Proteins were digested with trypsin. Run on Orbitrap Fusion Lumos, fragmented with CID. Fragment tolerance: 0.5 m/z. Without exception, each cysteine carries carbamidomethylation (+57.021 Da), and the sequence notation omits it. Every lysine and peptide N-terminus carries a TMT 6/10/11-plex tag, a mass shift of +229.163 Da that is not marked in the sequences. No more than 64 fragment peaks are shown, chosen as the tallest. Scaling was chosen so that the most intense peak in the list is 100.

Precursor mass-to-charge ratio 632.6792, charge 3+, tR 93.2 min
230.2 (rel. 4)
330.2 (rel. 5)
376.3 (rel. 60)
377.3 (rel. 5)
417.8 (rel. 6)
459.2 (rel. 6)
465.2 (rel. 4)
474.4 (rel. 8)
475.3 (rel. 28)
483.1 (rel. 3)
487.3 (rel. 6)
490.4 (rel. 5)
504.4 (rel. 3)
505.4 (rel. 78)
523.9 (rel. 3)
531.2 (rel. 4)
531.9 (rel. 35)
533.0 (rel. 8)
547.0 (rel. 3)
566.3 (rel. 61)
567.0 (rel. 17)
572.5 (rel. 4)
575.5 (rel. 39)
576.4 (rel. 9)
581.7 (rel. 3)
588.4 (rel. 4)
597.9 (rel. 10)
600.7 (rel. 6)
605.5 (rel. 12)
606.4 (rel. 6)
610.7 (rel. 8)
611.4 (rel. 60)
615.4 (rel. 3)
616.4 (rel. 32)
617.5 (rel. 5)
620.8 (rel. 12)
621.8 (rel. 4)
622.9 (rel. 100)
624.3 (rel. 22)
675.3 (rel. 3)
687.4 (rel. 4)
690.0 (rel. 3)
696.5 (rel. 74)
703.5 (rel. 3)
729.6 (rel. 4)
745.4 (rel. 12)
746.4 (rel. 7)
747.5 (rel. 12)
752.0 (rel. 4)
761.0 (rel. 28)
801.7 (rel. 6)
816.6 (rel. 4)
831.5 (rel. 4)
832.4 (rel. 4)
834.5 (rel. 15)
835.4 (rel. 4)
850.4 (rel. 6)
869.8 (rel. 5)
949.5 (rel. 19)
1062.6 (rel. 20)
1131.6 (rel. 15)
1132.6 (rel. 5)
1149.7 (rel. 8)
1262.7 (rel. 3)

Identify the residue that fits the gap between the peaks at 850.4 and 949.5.
The separation is 99.1, consistent with valine (V) at residue mass 99.1.

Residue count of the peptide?
It contains 13 residues.

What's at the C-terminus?
Lysine, written K.

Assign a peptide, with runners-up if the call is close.
TSSTDEVLSLEEK [99%]

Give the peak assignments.
- y1 +K, 376.3
- y2 +E, 505.4
- y4 +LE, 747.5
- y5 +S, 834.5
- y6(2+) +L, 474.4
- y7(2+) +V, 523.9
- b6, 850.4
- b7 +V, 949.5
- b7(2+), 475.3
- b8 +L, 1062.6
- b8(2+), 531.9
- b9 +S, 1149.7
- b9(2+), 575.5
- b10 +L, 1262.7
- b12(2+) +EE, 761.0
- y3-18, 616.4
- y4-18, 729.6
- y5-18, 816.6
- b5-18, 703.5
- b6-18, 832.4
- b9-18, 1131.6
- b9-18(2+), 566.3
- b10-18(2+), 622.9
- b12-18(2+), 752.0
- y10(2+) or b11(2+), 696.5
- y1 iso1, 377.3
- y5 iso1, 835.4
- b9-18 iso1, 1132.6

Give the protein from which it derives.
Isoform E47 of Transcription factor E2-alpha (TCF3, P15923-2), residues 528 to 540.